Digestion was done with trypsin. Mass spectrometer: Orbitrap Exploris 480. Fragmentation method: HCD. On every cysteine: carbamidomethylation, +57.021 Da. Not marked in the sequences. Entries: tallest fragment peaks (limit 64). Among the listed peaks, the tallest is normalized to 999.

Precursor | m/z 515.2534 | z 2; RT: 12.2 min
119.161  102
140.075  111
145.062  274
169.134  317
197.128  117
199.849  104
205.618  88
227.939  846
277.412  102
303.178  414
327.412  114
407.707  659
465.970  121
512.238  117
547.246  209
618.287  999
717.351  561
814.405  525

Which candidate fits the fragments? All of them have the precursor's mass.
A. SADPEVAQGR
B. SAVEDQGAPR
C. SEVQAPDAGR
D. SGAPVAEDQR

Final answer: D, SGAPVAEDQR. Looking at matched b and y ions, we get 0 for A, 0 for B, 1 for C and 7 for D.

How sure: 99%
Fragment annotation: b2+ (145.062) | PV-CO internal (169.134) | PV internal (197.128) | y2+ (303.178) | y7++ (407.707) | PVAED internal (512.238) | y4+ (547.246) | y5+ (618.287) | y6+ (717.351) | y7+ (814.405)